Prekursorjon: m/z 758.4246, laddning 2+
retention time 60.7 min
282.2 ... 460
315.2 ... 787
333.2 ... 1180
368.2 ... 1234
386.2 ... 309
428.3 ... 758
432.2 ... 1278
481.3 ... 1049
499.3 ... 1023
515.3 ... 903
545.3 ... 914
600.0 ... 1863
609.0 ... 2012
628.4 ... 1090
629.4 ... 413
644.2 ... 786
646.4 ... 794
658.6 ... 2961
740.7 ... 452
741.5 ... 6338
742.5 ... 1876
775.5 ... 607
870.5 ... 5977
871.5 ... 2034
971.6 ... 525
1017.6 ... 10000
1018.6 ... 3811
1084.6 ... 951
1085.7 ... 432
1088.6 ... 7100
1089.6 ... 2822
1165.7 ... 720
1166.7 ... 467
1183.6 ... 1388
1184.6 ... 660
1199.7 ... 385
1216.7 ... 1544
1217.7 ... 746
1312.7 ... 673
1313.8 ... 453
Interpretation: LSVQAFEPVLVEGK - 99%
Mods: none | Monoisotopic mass: 1514.8344 Da | Mass error: +0.1 ppm | Matched intensity: 93% | Bonds covered: 10 of 13 | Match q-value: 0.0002
Annotation:
  282.2 b(3)-H2O
  315.2 y(3)-H2O
  333.2 y(3)
  428.3 b(4)
  432.2 y(4)
  481.3 b(5)-H2O
  499.3 b(5)
  545.3 y(5)
  600.0 y(11)-H2O²⁺
  609.0 y(11)²⁺
  628.4 b(6)-H2O
  646.4 b(6)
  658.6 y(12)²⁺
  741.5 y(7)
  742.5 y(7) M+1
  775.5 b(7)
  870.5 y(8)
  871.5 y(8) M+1
  971.6 b(9)
  1017.6 y(9)
  1018.6 y(9) M+1
  1084.6 b(10)
  1085.7 b(10) M+1
  1088.6 y(10)
  1089.6 y(10) M+1
  1165.7 b(11)-H2O
  1183.6 b(11)
  1184.6 b(11) M+1
  1199.7 y(11)-NH3
  1216.7 y(11)
  1217.7 y(11) M+1
  1312.7 b(12)
  1313.8 b(12) M+1

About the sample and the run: The sample: run type: fraction series; organism: Methanosaeta and Candidatus Velamenicoccus archaeovorus (enrichment culture); material: cells; medium: methanogenic medium with limonene as carbon source; extract: 10 000 S pellet (10kS cells); fraction: gel slice 01. Digestion protease: trypsin. Instrument: LTQ Orbitrap Velos (fragmentation by CID). The fragment scans are low resolution (about ±0.5 m/z).